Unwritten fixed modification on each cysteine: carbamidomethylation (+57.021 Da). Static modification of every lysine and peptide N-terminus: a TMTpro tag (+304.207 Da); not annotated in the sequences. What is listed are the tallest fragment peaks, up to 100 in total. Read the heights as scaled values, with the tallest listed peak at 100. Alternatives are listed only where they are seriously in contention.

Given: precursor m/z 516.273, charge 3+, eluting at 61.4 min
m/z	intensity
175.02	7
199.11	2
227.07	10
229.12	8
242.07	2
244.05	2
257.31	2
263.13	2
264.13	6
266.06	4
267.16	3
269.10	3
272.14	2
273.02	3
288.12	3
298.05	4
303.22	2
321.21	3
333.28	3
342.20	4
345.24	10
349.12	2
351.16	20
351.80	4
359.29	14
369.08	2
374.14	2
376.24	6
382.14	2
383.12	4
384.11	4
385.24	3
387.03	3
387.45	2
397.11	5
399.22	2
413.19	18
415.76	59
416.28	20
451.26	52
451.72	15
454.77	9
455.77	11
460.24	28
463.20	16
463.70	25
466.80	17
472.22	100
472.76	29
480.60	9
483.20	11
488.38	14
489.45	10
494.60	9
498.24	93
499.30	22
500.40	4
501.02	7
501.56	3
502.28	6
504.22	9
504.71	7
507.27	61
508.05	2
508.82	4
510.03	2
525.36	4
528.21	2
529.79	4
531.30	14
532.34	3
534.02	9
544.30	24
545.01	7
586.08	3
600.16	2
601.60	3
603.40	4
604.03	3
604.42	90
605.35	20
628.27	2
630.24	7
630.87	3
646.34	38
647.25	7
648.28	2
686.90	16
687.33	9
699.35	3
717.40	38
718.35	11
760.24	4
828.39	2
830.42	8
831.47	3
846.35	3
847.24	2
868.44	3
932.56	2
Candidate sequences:
  ALDPEADADGIR (confidence 99%)
Modifications: only the fixed ones | Calculated mass: 1545.7959 Da | Protein: DUF3037 domain-containing protein (KY5_1081c, A0A291Q304) | Position in protein: 56-67 | Stretches of unproven order: none
Fragment assignments:
288.12: y2
345.24: y3
460.24: y4
531.30: y5
646.34: y6
717.40: y7
359.29: y7 2+
846.35: y8
472.22: y9 2+
529.79: y10 2+
376.24: b1
604.42: b3
830.42: b5
451.26: b6 2+
544.30: b8 2+
686.90: b11 2+
828.39: y8-H2O
463.20: y9-H2O 2+
532.34: y5 13C
605.35: b3 13C
647.25: y6 13C
718.35: y7 13C
831.47: b5 13C

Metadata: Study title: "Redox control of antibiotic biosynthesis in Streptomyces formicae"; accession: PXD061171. The sample was obtained from Streptomyces formicae. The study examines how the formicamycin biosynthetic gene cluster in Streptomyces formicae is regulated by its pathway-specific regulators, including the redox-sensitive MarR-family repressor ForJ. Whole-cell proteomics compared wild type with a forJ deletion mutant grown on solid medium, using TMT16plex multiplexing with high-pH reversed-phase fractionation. Experimental condition: material: whole-cell biomass; medium: SFM agar; time: 5 days growth. Proteolysis was carried out with trypsin. Fragment spectra were generated by CID and measured on Orbitrap Eclipse. MS2 resolution: low (0.5 m/z tolerance).